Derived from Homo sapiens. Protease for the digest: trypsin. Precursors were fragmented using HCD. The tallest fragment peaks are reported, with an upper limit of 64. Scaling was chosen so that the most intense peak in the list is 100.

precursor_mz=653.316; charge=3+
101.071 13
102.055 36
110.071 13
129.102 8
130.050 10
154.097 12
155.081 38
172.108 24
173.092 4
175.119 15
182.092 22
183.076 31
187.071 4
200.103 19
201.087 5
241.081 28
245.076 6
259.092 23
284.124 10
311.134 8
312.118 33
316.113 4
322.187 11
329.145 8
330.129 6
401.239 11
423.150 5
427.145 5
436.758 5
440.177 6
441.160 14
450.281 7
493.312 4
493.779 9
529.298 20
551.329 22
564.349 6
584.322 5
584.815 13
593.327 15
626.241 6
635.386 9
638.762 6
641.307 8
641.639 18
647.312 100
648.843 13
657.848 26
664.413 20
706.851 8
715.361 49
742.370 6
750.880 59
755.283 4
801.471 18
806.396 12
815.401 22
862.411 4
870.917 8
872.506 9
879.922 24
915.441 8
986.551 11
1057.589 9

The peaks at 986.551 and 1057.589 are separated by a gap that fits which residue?
The step is 71.038; alanine (A) has residue mass 71.037 and matches it.

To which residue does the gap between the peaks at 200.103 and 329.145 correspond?
The gap equals 129.042 and corresponds to glutamate (E), which has a residue mass of 129.043.

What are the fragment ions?
101.071: a1 | 102.055: imm. E | 110.071: imm. H | 172.108: a2 | 173.092: internal-AE-CO | 175.119: y1 | 182.092: b2-H2O | 183.076: b2-NH3 | 187.071: internal-AD | 200.103: b2 | 201.087: internal-AE | 241.081: internal-EE-H2O | 245.076: internal-DE | 259.092: internal-EE | 311.134: b3-H2O | 312.118: b3-NH3 | 316.113: internal-EAD | 322.187: y2 | 329.145: b3 | 330.129: internal-AEE | 401.239: y6++ | 436.758: y7++ | 440.177: b4-H2O | 441.160: b4-NH3 | 450.281: y3 | 493.779: y8++ | 529.298: y9++ | 551.329: y4 | 584.322: y10-H2O++ | 584.815: y10-NH3++ | 593.327: y10++ | 626.241: b6-H2O | 638.762: b12-H2O++ | 647.312: prec-H2O+++ | 648.843: y11-H2O++ | 657.848: y11++ | 664.413: y5 | 706.851: y12-NH3++ | 715.361: y12++ | 742.370: y13-NH3++ | 750.880: y13++ | 755.283: b7-H2O | 801.471: y6 | 806.396: y14-H2O++ | 815.401: y14++ | 870.917: y15-H2O++ | 872.506: y7 | 879.922: y15++ | 915.441: y16++ | 986.551: y8 | 1057.589: y9

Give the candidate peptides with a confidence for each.
QAEEADEQANAHLTKFR [high, 99%]

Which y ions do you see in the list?
y1, y2, y3, y4, y5, y6, y7, y8, y9, y10, y11, y12, y13, y14, y15 and y16.

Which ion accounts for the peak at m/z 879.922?
The identity of the m/z 879.922 peak is y15++: the last 15 residues (EEADEQANAHLTKFR), charge 2+.

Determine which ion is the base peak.
m/z 647.312 represents prec-H2O+++, namely the whole peptide after loss of water.

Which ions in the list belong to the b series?
b2 and b3.